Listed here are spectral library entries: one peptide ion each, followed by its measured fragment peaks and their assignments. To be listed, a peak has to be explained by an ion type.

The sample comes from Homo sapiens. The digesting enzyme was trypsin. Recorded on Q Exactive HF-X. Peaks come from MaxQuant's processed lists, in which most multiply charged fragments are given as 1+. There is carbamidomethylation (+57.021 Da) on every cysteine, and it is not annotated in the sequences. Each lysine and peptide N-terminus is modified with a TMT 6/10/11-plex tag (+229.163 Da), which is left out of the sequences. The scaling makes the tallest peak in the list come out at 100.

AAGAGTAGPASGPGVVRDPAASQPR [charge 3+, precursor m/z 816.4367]
• 175.119 (7%) [y1]
• 230.171 (27%) [intact tag]
• 255.146 (21%) [y2-NH3]
• 272.172 (10%) [y2]
• 273.213 (12%) [a1]
• 301.208 (19%) [b1]
• 344.250 (5%) [a2]
• 372.245 (11%) [b2]
• 429.267 (8%) [b3]
• 500.304 (8%) [b4]
• 557.325 (6%) [b5]
• 640.363 (4%) [b6-H2O]
• 658.374 (13%) [b6]
• 726.392 (100%) [y7]
• 786.433 (29%) [b8]
• 954.523 (4%) [b10]
• 1080.568 (8%) [b12-H2O]
• 1098.574 (5%) [b12]
• 1333.708 (8%) [b15-H2O]
• 1606.890 (5%) [b17]
Assignment confidence: secure

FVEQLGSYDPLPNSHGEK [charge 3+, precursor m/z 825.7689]
• 110.071 (100%) [Imm-H]
• 120.081 (21%) [Imm-F]
• 136.076 (25%) [Imm-Y]
• 212.103 (14%) [PN internal]
• 230.171 (72%) [intact tag]
• 376.276 (48%) [y1]
• 377.240 (20%) [b1]
• 476.308 (18%) [b2]
• 562.341 (56%) [y3]
• 605.351 (26%) [b3]
• 699.400 (41%) [y4]
• 733.411 (46%) [b4]
• 786.432 (21%) [y5]
• 846.495 (20%) [b5]
• 903.516 (16%) [b6]
• 980.505 (11%) [y7-NH3]
• 990.548 (12%) [b7]
• 997.529 (86%) [y7]
• 1268.638 (33%) [b9]
Assignment confidence: secure

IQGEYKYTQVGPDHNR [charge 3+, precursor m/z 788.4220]
• 102.055 (10%) [Imm-E]
• 110.071 (10%) [Imm-H]
• 175.119 (26%) [y1]
• 230.171 (76%) [intact tag]
• 315.260 (17%) [a1]
• 343.255 (21%) [b1]
• 409.195 (9%) [y3-NH3]
• 426.222 (87%) [y3]
• 471.314 (11%) [b2]
• 657.379 (10%) [b4]
• 695.324 (16%) [y6]
• 1177.701 (15%) [b6]
• 1340.766 (10%) [b7]
• 1441.813 (10%) [b8]
• 1541.877 (9%) [a9]
• 1569.872 (28%) [b9]
• 1668.940 (12%) [b10]
• 1725.962 (8%) [b11]
• 1938.043 (30%) [b13]
• 2021.011 (9%) [y15]
• 2363.258 (100%) [precursor]
Assignment confidence: secure

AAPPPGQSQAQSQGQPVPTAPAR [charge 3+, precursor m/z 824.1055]
• 101.071 (14%) [Imm-Q]
• 169.134 (15%) [PV-CO internal]
• 175.119 (17%) [y1]
• 186.088 (7%) [GQ internal]
• 197.129 (6%) [PV internal]
• 198.088 (7%) [QS-H2O internal]
• 200.103 (8%) [QA internal]
• 216.098 (27%) [QS internal]
• 230.171 (8%) [intact tag]
• 252.135 (8%) [PPG internal]
• 287.136 (8%) [SQA internal]
• 301.208 (20%) [b1]
• 326.183 (20%) [y3-NH3]
• 343.210 (40%) [y3]
• 344.250 (12%) [a2]
• 372.245 (100%) [b2]
• 380.195 (8%) [PPGQ internal]
• 414.247 (13%) [y4]
• 469.298 (31%) [b3]
• 477.246 (14%) [PPPGQ internal]
• 566.351 (35%) [b4]
• 595.321 (10%) [y6-NH3]
• 612.348 (96%) [y6]
• 663.404 (7%) [b5]
• 720.425 (22%) [b6]
• 808.470 (78%) [y8]
• 848.485 (33%) [b7]
• 917.508 (15%) [b8-H2O]
• 935.518 (26%) [b8]
• 993.550 (27%) [y10]
• 1045.564 (7%) [b9-H2O]
• 1063.575 (10%) [b9]
• 1121.609 (8%) [y11]
• 1134.614 (26%) [b10]
• 1208.641 (19%) [y12]
• 1336.699 (7%) [y13]
• 1407.735 (7%) [y14]
• 2470.295 (13%) [precursor]
Assignment confidence: secure

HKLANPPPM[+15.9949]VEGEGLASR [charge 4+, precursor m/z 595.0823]
• 102.055 (7%) [Imm-E]
• 110.072 (32%) [Imm-H]
• 112.087 (3%) [Imm-R-NH3]
• 158.093 (5%) [y1-NH3]
• 175.120 (17%) [y1]
• 230.171 (45%) [intact tag]
• 503.295 (6%) [y5]
• 689.360 (9%) [y7]
• 724.489 (9%) [b2]
• 809.579 (4%) [a3]
• 818.403 (3%) [y8]
• 837.573 (8%) [b3]
• 908.611 (15%) [b4]
• 994.659 (8%) [a5]
• 1022.654 (100%) [b5]
• 1119.708 (14%) [b6]
Assignment confidence: secure

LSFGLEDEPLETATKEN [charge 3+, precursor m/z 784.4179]
• 102.055 (24%) [Imm-E]
• 120.081 (40%) [Imm-F]
• 230.171 (100%) [intact tag]
• 245.078 (15%) [y2-NH3]
• 315.260 (10%) [a1]
• 343.255 (27%) [b1]
• 430.288 (13%) [b2]
• 577.356 (9%) [b3]
• 619.363 (10%) [y3]
• 634.379 (30%) [b4]
• 720.411 (17%) [y4]
• 747.463 (25%) [b5]
• 876.507 (17%) [b6]
• 892.495 (11%) [y6]
• 991.532 (36%) [b7]
• 1120.576 (35%) [b8]
Assignment confidence: secure